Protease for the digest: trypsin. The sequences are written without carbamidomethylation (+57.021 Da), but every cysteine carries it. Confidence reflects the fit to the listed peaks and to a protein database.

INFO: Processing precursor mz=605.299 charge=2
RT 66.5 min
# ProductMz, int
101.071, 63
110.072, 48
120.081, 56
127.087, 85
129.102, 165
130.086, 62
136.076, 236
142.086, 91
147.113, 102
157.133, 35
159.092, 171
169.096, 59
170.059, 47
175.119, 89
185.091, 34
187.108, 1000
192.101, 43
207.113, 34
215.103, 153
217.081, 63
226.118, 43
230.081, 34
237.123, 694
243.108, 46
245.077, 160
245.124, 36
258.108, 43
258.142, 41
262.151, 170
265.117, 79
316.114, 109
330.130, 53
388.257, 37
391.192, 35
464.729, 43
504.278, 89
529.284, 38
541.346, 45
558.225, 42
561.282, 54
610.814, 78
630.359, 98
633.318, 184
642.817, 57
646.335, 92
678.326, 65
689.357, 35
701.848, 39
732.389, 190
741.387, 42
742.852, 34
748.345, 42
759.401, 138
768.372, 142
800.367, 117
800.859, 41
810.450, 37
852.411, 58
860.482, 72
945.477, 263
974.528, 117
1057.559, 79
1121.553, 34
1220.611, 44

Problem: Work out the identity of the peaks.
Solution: 237.123: a2 | 945.477: y7 | 136.076: Y immonium | 159.092: W immonium | 129.102: y1-H2O | 759.401: y6 | 147.113: y1 | 630.359: y5 | 265.117: b2 | 101.071: Q immonium | 130.086: y1-NH3 | 464.729: y7-NH3++ | 741.387: y6-H2O | 258.142: y2-NH3 | 388.257: y3

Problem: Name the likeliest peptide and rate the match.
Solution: TYWENQIQK
How sure: almost certain, 99%
Likely also present: DVDEAYM(+15.99)NKVELESR/3 at m/z 605.28, with 175.119: y1 | 215.103: b2 | 262.151: y2 | 330.130: b3 | 391.192: y3 | 504.278: y4 | 633.318: y5 | 732.389: y6 | 860.482: y7 | 974.528: y8